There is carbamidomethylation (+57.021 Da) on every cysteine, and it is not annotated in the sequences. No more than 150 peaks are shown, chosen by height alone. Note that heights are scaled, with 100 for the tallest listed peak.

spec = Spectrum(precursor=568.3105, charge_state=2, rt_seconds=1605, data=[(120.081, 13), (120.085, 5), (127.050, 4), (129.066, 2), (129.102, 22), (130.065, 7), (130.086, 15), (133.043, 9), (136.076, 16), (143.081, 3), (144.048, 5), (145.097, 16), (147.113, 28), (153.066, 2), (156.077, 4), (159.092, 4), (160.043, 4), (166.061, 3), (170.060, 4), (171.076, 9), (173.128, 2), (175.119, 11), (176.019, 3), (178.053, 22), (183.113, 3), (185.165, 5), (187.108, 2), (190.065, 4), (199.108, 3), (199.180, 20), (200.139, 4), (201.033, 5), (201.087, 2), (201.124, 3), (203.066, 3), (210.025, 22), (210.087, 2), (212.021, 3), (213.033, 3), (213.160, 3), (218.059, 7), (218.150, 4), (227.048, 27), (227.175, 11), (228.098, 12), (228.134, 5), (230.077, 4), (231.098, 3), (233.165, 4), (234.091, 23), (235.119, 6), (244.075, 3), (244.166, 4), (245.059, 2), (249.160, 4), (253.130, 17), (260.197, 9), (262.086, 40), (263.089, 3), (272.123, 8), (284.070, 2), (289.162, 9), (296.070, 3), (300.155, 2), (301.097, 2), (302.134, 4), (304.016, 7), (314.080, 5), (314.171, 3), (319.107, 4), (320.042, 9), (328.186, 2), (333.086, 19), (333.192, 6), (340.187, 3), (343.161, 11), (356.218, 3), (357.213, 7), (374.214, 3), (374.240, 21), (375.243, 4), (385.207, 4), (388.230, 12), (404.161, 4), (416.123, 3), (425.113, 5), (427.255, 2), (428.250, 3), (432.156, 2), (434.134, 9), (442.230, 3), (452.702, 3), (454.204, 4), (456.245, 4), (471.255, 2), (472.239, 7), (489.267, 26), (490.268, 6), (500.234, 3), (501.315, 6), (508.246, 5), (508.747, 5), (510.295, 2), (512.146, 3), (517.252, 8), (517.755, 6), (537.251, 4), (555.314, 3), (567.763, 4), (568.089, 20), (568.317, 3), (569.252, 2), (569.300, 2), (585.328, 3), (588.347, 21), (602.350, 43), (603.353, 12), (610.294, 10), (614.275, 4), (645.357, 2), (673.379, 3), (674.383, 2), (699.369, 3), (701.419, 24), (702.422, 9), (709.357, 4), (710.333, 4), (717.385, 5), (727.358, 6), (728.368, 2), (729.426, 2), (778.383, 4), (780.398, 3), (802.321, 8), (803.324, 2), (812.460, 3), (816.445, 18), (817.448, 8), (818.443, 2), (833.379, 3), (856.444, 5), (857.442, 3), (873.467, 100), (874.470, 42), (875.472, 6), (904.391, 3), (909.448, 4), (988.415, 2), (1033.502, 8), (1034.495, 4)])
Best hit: LLEAVGVSNPH
Est. probability: 85%
Also possible: none
Precursor error: +2.7 ppm
Explained intensity: 7%
Backbone bonds with an ion: 7 of 10
From protein: NACHT, LRR and PYD domains-containing protein 14 (NLRP14, Q86W24)
Residues: 1062-1072
Species: Homo sapiens
Residues whose order the peaks leave open: G6-V7, S8-N9
Peak annotations: 156.077 y1, 199.180 a2, 227.175 b2, 235.119 y2-H2O, 253.130 y2, 356.218 b3, 427.255 b4, 454.204 y4, 610.294 y6, 709.357 y7, 780.398 y8, 909.448 y9

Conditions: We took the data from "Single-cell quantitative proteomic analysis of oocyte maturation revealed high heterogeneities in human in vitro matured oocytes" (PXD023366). The sample is from Homo sapiens. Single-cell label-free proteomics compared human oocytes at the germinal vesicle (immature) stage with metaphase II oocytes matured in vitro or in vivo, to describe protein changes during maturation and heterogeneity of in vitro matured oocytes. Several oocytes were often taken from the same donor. The sample: material: oocyte (single cell); time: metaphase II; treatment: in vitro maturation. Proteins were digested with trypsin. The mass spectrometer used was Q Exactive HF, with HCD as the fragmentation method.